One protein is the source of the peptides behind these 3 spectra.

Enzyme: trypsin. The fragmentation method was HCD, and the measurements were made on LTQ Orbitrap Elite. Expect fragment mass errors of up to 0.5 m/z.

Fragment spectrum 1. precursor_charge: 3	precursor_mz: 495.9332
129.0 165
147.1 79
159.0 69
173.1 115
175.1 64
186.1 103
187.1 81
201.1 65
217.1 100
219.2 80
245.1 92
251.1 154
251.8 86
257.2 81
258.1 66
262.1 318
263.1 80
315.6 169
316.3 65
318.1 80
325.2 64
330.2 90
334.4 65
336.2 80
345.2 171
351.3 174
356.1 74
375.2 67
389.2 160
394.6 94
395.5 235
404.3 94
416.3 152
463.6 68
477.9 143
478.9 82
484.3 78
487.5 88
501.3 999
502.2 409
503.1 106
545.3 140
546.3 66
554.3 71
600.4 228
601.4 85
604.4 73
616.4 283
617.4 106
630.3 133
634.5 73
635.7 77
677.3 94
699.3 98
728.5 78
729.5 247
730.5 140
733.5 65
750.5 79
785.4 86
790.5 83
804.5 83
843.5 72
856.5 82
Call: M(+15.99)VAALQAGQVPTQR
Assignment confidence: secure
Labelled peaks: 175.1 [y1] | 219.2 [a2] | 251.1 [y4 2+] | 318.1 [b3] | 351.3 [b7 2+] | 389.2 [b4] | 404.3 [y3] | 501.3 [y4] | 600.4 [y5] | 601.4 [y5 M+1] | 630.3 [b6] | 728.5 [y6] | 785.4 [y7] | 856.5 [y8]

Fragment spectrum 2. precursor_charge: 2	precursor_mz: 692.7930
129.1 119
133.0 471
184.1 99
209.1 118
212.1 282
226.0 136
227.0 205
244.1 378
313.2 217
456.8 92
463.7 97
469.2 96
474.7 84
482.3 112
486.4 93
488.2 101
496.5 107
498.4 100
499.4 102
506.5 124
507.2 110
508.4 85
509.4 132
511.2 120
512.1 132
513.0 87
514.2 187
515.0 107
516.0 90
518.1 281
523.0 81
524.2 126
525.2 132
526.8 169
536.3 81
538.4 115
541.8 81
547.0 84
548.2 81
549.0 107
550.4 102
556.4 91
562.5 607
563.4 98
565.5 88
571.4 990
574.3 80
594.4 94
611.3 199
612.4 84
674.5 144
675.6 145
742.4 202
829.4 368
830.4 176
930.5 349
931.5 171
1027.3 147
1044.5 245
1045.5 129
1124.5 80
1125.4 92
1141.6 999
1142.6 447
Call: DQPNTSMSRYDA
Assignment confidence: secure
Labelled peaks: 226.0 [b2-H2O] | 227.0 [b2-NH3] | 244.1 [b2] | 313.2 [a3] | 523.0 [y9 2+] | 524.2 [y4] | 556.4 [b5] | 562.5 [y10-H2O 2+] | 571.4 [y10 2+] | 611.3 [y5] | 612.4 [y5 M+1] | 742.4 [y6] | 829.4 [y7] | 830.4 [y7 M+1] | 930.5 [y8] | 931.5 [y8 M+1] | 1044.5 [y9] | 1045.5 [y9 M+1] | 1124.5 [y10-NH3] | 1141.6 [y10] | 1142.6 [y10 M+1]

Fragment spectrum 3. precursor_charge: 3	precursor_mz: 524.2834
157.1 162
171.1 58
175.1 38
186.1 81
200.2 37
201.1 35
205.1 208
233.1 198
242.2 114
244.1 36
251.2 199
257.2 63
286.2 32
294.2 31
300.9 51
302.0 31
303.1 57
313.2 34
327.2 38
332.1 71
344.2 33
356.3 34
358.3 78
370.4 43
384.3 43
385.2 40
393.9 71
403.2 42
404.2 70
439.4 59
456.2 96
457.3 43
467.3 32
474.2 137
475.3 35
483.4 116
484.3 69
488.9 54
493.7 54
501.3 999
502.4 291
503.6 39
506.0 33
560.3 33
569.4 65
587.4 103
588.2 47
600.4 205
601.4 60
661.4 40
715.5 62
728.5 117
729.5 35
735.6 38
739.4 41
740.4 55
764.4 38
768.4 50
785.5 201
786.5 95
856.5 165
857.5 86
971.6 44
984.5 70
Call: TMVAALQAGQVPTQR
Assignment confidence: secure
Labelled peaks: 157.1 [y1-H2O] | 175.1 [y1] | 205.1 [a2] | 233.1 [b2] | 251.2 [y4 2+] | 286.2 [y2-NH3] | 332.1 [b3] | 358.3 [b7 2+] | 403.2 [b4] | 404.2 [y3] | 456.2 [b5-H2O] | 474.2 [b5] | 475.3 [b5 M+1] | 501.3 [y4] | 502.4 [y4 M+1] | 569.4 [b6-H2O] | 587.4 [b6] | 588.2 [b6 M+1] | 600.4 [y5] | 601.4 [y5 M+1] | 715.5 [b7] | 728.5 [y6] | 729.5 [y6 M+1] | 735.6 [y14 2+] | 785.5 [y7] | 856.5 [y8] | 857.5 [y8 M+1] | 971.6 [b10] | 984.5 [y9]

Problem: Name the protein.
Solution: Endoglucanase F (celCCF, P37698, Ruminiclostridium cellulolyticum).

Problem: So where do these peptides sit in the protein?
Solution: DQPNTSMSRYDA (123-134), TMVAALQAGQVPTQR (621-635), MVAALQAGQVPTQR (622-635).

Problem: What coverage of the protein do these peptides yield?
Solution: They account for 27 of the protein's 722 residues (4%).